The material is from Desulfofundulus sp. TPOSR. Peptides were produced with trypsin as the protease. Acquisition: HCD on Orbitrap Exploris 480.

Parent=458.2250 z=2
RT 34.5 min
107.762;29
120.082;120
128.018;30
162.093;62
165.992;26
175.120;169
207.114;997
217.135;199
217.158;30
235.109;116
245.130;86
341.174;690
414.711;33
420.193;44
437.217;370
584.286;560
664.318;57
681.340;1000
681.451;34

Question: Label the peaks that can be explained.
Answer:
| m/z | ion |
|---|---|
| 175.12 | y1 |
| 437.22 | y3 |
| 584.29 | y4 |
| 681.34 | y5 |
| 341.17 | y5++ |
| 414.71 | y6++ |
| 235.11 | b2 |
| 420.19 | y3-NH3 |
| 664.32 | y5-NH3 |
| 207.11 | a2 |
| 217.14 | int. FP-CO |
| 245.13 | int. FP |
| 120.08 | immonium F |

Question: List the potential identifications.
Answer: {"SFPFFDR": 0.99}

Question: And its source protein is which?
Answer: Anaerobic ribonucleoside-triphosphate reductase (nrdD, A0A6N7ISY5, Desulfofundulus thermobenzoicus), residues 220 to 226 (not unique: other genes encoding it, 1).